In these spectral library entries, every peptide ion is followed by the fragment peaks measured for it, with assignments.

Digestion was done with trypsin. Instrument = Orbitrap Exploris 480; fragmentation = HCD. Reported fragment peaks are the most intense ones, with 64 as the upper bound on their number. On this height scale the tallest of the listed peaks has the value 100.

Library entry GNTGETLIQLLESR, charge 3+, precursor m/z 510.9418
120.080	23	?
125.518	14	?
127.049	21	?
155.044	13	b2-NH3
172.070	31	b2
174.892	13	?
175.118	25	y1
177.345	11	?
215.138	13	TL internal
242.147	17	IQ internal
244.406	10	?
252.642	11	y4++
262.148	65	y2
309.038	13	?
364.205	17	y6-H2O++
391.188	55	y3
441.170	14	b5-H2O
504.272	93	y4
617.355	100	y5
638.272	20	?
655.301	41	b7-H2O
656.295	27	b7-NH3
728.389	37	y6-NH3
745.409	87	y6
746.422	39	?
759.962	12	?
858.502	33	y7
859.494	17	?
Confidence: secure

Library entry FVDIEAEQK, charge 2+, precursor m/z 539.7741
120.080	100	Imm-F
129.065	2	?
129.102	8	y1-H2O
130.085	3	y1-NH3
136.075	9	?
147.112	9	y1
154.096	3	?
155.081	8	?
158.091	2	?
172.107	4	?
175.118	4	?
182.092	4	?
183.075	6	EA-H2O internal
186.086	2	?
187.106	2	?
196.143	2	?
197.127	3	?
200.101	4	?
201.086	2	EA internal
201.122	7	DI-CO internal
214.154	3	?
218.149	2	?
219.148	88	a2
229.118	4	DI internal
240.133	2	?
247.142	21	b2
257.159	5	y2-H2O
258.109	3	?
258.144	9	y2-NH3
275.169	11	y2
297.118	3	?
305.180	9	?
311.132	12	?
358.159	6	DIE internal
362.169	15	b3
386.201	4	y3-H2O
404.211	6	y3
429.194	8	DIEA internal
430.731	2	?
452.246	5	?
475.248	12	b4
496.216	2	?
530.282	13	?
531.272	8	?
546.283	2	?
558.235	6	?
565.332	2	?
586.279	5	b5-H2O
603.378	2	?
604.288	18	b5
609.293	3	?
675.328	2	b6
679.369	7	?
717.375	15	y6
750.412	6	?
794.414	2	?
814.390	2	y7-H2O
815.380	2	y7-NH3
832.400	80	y7
838.390	7	?
861.442	3	?
878.466	5	?
931.464	12	y8
949.501	2	?
Confidence: secure

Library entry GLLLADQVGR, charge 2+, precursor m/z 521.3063
120.080	3	?
129.102	2	?
130.084	1	?
136.075	4	?
143.117	28	a2
147.112	1	?
157.132	4	LA-CO internal
169.133	1	?
171.112	27	b2
171.130	2	?
175.118	6	y1
185.127	3	LA internal
187.144	1	?
197.128	2	?
199.179	18	LL-CO internal
215.137	1	?
219.111	1	?
227.174	10	LL internal
232.139	7	y2
235.142	1	?
239.173	9	?
242.149	3	?
244.092	2	DQ internal
284.195	44	b3
310.212	2	?
312.176	1	?
315.126	2	ADQ internal
327.236	2	?
331.207	4	y3
348.154	1	?
355.232	4	?
369.285	3	a4
379.710	2	y7++
397.279	3	b4
414.200	1	?
423.296	1	?
440.318	2	?
441.254	2	y4-H2O
442.239	3	y4-NH3
459.265	17	y4
487.247	1	?
512.299	3	parent-H2O++
574.290	31	y5
628.304	2	y6-NH3
645.327	100	y6
682.332	1	?
687.408	1	?
715.350	1	?
741.392	2	?
758.410	73	y7
797.352	2	?
862.376	3	?
871.492	22	y8
Confidence: secure

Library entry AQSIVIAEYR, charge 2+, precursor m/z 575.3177
120.080	1	?
127.086	2	?
129.100	1	?
136.075	2	Imm-Y
155.080	3	?
155.115	2	?
166.049	7	?
172.107	3	a2
173.128	6	SI-CO internal
175.088	3	?
175.117	7	y1
180.595	1	?
183.075	30	b2-NH3
185.127	1	IA internal
185.163	3	IV-CO internal
198.086	1	QS-H2O internal
200.101	45	b2
201.123	5	SI internal
203.083	5	?
213.158	3	IV internal
216.096	1	QS internal
252.096	5	?
269.122	24	b3-H2O
270.102	2	b3-NH3
282.178	3	SIV-H2O internal
284.198	1	?
287.132	19	b3
299.169	2	?
300.187	3	SIV internal
314.506	1	?
321.153	2	y2-NH3
337.185	3	?
338.179	18	y2
354.212	5	?
355.199	2	?
365.178	2	?
372.225	1	?
382.205	11	b4-H2O
383.198	2	?
400.218	2	b4
411.220	2	?
424.712	5	?
467.220	5	y3
471.291	1	?
475.230	1	?
482.258	1	b5-NH3
521.232	2	y4-NH3
521.782	2	?
530.787	4	y9-H2O++
538.257	23	y4
634.303	1	?
638.284	4	?
651.340	43	y5
750.407	70	y6
848.415	9	?
849.429	3	?
863.490	23	y7
900.499	1	?
932.521	2	?
933.502	2	y8-NH3
950.522	100	y8
1061.551	5	y9-NH3
Confidence: secure